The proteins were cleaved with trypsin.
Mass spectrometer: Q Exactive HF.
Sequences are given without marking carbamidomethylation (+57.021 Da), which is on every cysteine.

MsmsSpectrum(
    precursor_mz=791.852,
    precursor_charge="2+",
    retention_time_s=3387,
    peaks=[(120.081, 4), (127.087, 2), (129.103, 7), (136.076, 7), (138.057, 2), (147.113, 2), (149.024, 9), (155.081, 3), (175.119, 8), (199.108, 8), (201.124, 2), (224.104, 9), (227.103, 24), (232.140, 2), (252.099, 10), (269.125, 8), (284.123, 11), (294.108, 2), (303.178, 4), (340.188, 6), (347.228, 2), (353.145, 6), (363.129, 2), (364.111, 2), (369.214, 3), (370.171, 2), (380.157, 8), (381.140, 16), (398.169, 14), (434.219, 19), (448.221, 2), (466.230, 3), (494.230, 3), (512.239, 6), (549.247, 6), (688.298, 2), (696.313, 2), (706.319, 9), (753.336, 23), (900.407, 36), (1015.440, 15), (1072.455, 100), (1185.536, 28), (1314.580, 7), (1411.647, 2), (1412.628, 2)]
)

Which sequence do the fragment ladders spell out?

The precursor, m/z 791.852 with charge state 2+, has neutral mass 1581.689 Da.

The y ladder begins at 19.018 (water plus a proton) and is read from the C-terminus:
y1 175.119: +156.101 = R
y2 232.140: +57.021 = G
y3 303.178: +71.038 = A
y4 434.219: +131.041 = M
y5 549.247: +115.028 = D
y6 696.313: +147.066 = F
y7 753.336: +57.023 = G
y8 900.407: +147.071 = F
y9 1015.440: +115.033 = D
y10 1072.455: +57.015 = G
y11 1185.536: +113.081 = L/I
y12 1314.580: +129.044 = E
Going from the last y ion to the whole peptide (MH+): 268.12 = tentatively H + M, order unknown

Reading from the N-terminal end, the b series starts at a proton (1.007):
b 269.125: +268.118 = tentatively H + M, order unknown
b 398.169: +129.044 = E

Combined: <gap 268.118>ELGDFGFDMAGR. These steps give only the mass of each gap. Mass does not tell L from I, so L stands for either.

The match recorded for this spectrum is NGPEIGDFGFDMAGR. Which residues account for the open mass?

The gap of 268.118 is NGP, calculated 268.117.
Whole peptide: calculated 1581.688 Da, measured 1581.689.

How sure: 0.99
Peak labels:
y10: 1072.455
y8: 900.407
y11: 1185.536
PE internal: 227.103
y7: 753.336
y4: 434.219
b4-NH3: 381.140
y9: 1015.440
b4: 398.169
GPE internal: 284.123
b3-NH3: 252.099
y13++: 706.319
b4-H2O: 380.157
b3: 269.125
y1: 175.119
PE-CO internal: 199.108
y12: 1314.580
y5: 549.247
PEI internal: 340.188
PEIGD internal: 512.239
y3: 303.178
immonium F: 120.081
b5-NH3: 494.230
GP internal: 155.081
y2: 232.140
y6: 696.313
GP-CO internal: 127.087
a4: 370.171